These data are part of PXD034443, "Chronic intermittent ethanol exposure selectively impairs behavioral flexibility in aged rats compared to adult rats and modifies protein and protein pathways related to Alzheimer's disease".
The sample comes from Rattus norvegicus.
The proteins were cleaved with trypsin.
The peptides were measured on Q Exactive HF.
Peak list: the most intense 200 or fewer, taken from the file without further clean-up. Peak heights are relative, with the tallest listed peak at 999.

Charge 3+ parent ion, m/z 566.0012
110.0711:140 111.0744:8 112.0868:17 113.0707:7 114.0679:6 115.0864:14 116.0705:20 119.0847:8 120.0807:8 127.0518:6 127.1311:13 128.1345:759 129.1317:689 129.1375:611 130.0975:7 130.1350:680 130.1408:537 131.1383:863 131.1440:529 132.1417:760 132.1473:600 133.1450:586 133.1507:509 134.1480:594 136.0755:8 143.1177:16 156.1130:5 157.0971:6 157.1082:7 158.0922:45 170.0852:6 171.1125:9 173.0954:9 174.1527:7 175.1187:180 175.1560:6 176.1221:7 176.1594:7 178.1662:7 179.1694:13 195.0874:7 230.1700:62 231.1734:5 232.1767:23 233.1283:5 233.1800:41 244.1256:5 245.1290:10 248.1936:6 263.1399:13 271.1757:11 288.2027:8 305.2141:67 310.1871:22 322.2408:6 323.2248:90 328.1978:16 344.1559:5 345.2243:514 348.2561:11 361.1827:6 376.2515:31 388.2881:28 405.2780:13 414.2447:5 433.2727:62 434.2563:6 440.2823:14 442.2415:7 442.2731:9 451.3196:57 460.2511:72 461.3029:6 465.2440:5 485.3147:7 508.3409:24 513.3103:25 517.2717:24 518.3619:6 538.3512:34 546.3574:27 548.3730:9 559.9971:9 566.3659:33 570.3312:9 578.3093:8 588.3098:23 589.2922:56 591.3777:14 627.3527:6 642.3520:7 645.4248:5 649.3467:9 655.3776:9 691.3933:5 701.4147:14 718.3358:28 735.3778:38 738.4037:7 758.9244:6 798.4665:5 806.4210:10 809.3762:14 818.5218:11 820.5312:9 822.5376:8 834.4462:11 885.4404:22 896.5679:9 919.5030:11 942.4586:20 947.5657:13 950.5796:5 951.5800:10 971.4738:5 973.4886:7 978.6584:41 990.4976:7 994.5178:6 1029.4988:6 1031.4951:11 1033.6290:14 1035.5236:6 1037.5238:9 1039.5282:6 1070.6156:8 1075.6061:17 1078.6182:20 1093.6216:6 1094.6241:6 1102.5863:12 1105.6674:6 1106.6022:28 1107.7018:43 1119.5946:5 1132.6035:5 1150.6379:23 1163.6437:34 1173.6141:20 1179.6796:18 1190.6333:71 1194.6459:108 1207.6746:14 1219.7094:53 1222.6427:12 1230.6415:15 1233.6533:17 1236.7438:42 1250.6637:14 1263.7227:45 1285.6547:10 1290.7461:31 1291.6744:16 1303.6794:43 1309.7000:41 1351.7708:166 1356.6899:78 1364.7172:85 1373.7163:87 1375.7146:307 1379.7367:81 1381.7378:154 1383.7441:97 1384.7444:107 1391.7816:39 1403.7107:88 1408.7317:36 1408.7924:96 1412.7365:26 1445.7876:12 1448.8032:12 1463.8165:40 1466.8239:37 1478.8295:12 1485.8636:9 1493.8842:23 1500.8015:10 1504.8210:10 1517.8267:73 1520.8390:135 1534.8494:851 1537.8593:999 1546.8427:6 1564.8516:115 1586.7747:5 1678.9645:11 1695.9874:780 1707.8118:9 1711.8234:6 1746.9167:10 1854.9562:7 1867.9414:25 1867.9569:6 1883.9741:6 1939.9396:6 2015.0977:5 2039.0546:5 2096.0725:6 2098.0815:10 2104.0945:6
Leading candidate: [+304.2071]-QLK[+304.2071]EEDGLR, high
Formula: C61[13C]14H128N16[15N]4O23
Calculated monoisotopic mass: 1694.9812 Da
Share of listed intensity explained: 65%
Bond coverage: 8 of 8
Protein match: Vesicle-associated membrane protein-associated protein B (Vapb, Q9Z269)
Position in protein: 189-197
Taxon: Rattus norvegicus
Order taken from the database: none
Explained peaks:
131.14 reporter ion
1695.99 precursor+
132.14 reporter ion
128.13 reporter ion
129.13 reporter ion
130.14 reporter ion
129.14 reporter ion
132.15 reporter ion
134.15 reporter ion
133.15 reporter ion
130.14 reporter ion
131.14 reporter ion
345.22 y3+
133.15 reporter ion
175.12 y1+
1351.77 b6+
1408.79 b7+
460.25 y4+
305.21 tag ion
433.27 b1+
589.29 y5+
1219.71 b5-NH3+
158.09 y1-NH3+
1263.72 y8+
1107.70 b4+
1236.74 b5+
978.66 b3+
718.34 y6+
546.36 b2+
1150.64 y7+
112.09 Imm-R-NH3
328.20 y3-NH3+
127.13 reporter ion
405.28 a1+
271.18 y2-NH3+
806.42 K[+304.2071]EED internal
560.00 precursor-H2O+++
288.20 y2+
442.24 y4-H2O+
176.12 y1+ isotope
157.11 y1-H2O+
518.36 a2+
691.39 K[+304.2071]EE internal